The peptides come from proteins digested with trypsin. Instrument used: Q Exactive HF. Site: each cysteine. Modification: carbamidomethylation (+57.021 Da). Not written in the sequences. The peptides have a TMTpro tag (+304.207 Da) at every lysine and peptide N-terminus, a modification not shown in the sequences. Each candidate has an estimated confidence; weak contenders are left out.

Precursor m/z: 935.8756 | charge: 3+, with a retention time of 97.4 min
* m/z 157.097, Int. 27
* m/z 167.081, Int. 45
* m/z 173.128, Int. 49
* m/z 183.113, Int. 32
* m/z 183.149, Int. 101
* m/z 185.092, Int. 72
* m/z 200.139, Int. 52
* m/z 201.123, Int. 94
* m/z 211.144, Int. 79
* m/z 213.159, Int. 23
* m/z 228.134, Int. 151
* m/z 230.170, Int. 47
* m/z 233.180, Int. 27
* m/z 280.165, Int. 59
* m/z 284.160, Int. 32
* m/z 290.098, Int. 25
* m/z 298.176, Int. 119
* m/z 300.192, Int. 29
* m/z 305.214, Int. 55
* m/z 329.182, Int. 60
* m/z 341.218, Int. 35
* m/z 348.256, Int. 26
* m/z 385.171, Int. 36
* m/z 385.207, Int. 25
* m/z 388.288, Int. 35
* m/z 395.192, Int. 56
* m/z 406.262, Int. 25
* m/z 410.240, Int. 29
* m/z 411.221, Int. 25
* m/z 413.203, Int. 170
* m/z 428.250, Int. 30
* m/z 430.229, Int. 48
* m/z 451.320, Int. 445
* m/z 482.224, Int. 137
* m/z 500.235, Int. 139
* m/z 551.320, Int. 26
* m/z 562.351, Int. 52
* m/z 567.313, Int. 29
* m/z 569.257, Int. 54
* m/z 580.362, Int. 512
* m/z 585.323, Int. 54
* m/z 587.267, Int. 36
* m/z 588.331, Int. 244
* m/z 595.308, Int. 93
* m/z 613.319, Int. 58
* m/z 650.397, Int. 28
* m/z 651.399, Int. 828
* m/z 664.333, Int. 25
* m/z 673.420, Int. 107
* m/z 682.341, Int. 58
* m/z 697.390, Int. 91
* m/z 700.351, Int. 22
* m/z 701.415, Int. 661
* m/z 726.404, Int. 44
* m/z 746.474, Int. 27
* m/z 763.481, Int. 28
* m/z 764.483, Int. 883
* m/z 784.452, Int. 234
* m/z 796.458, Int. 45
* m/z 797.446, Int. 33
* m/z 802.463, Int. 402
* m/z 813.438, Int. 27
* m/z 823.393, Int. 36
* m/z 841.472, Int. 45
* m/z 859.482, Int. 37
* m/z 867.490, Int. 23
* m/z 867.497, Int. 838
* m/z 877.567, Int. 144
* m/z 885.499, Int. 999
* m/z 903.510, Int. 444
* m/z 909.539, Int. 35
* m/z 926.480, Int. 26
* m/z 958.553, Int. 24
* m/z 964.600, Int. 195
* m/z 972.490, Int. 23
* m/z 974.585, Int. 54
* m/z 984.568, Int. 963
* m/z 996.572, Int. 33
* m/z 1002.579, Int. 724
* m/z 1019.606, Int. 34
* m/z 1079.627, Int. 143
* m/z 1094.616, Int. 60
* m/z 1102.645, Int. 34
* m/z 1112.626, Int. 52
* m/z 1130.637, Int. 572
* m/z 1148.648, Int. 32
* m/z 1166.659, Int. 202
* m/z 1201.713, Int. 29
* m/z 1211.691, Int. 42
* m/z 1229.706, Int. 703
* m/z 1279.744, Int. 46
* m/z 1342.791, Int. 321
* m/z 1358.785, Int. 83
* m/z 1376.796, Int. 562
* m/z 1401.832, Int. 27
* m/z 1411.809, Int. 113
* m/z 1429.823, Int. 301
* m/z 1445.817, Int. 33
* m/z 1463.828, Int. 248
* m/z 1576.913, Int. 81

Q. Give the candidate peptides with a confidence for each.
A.
  EPGITTVQVLSPLSDSILAEK (confidence 99%)

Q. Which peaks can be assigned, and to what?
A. internal-SP-28 (157.097); internal-SP-18 (167.081); internal-TV-28 (173.128); internal-TV-18 (183.113); internal-PL-28 (183.149); internal-SP (185.092); internal-VQ-28 (200.139); internal-TV (201.123); internal-PL (211.144); internal-VL (213.159); internal-VQ (228.134); internal-LSP-18 (280.165); internal-SDS (290.098); internal-LSP (298.176); internal-VLS (300.192); intact tag (305.214); internal-TVQ (329.182); internal-QVL (341.218); internal-SPLS (385.207); a1 (406.262); internal-PLSD (413.203); internal-TVQV (428.250); internal-TTVQ (430.229); y1 (451.320); internal-PLSDS (500.235); y2-18 (562.351); y2 (580.362); b3 (588.331); internal-PLSDSI (613.319); y3 (651.399); a4 (673.420); b4 (701.415); y4-18 (746.474); y4 (764.483); b5-18 (784.452); b5 (802.463); y5 (877.567); b6-18 (885.499); b6 (903.510); y6 (964.600); a7 (974.585); b7-18 (984.568); b7 (1002.579); y7 (1079.627); a8 (1102.645); b8-18 (1112.626); b8 (1130.637); y8-18 (1148.648); y8 (1166.659); a9 (1201.713); b9-18 (1211.691); b9 (1229.706); y9 (1279.744); b10 (1342.791); y10-18 (1358.785); y10 (1376.796); a11 (1401.832); b11-18 (1411.809); b11 (1429.823); y11-18 (1445.817); y11 (1463.828); y12 (1576.913)

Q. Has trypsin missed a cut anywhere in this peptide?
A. No site was missed.

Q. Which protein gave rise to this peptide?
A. Transmembrane protein 132B (Tmem132b, A0A0G2K3D9), residues 629 to 649.

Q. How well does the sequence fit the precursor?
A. Calculated m/z 935.8750 implies an error of +0.6 ppm.

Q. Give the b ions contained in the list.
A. b3, b4, b5, b6, b7, b8, b9, b10 and b11.